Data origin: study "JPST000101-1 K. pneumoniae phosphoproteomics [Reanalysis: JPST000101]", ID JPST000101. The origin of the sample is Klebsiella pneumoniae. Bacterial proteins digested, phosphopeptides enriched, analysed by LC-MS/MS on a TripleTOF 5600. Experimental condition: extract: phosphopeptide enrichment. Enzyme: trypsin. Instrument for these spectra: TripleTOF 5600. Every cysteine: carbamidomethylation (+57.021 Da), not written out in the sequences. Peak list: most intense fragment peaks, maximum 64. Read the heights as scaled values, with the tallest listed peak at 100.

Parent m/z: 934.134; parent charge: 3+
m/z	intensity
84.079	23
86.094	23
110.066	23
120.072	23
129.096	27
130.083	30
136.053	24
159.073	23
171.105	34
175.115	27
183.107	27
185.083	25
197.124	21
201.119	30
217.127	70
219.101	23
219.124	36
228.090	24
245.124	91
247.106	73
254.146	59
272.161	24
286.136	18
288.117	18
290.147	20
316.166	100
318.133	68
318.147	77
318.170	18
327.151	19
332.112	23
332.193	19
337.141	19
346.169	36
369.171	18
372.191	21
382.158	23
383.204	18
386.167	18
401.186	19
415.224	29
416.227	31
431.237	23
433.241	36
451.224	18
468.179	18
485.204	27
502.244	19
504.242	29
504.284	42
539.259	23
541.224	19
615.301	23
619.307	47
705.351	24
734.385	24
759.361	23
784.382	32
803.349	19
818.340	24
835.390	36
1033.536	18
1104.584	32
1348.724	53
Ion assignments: y3 = 332.193, y4 = 433.241, y4^2 = 217.127, y5 = 504.284, y6 = 619.307, y8 = 835.390, y10 = 1033.536, y11 = 1104.584, b2 = 247.106, b3 = 318.147, b4 = 431.237, b7 = 734.385, y4-H2O = 415.224, y4-NH3 = 416.227, y8-NH3 = 818.340, int TDD = 332.112, imm(L/I) = 86.094
Proposed peptides:
1. M(+15.99)VAITTTSGTGSEVTPFAVVTDDATGQK: probable, 90%
Molecular formula: C118H194N30O46S
Calculated mass: 2799.3484 Da
Bonds covered: 11 of 27
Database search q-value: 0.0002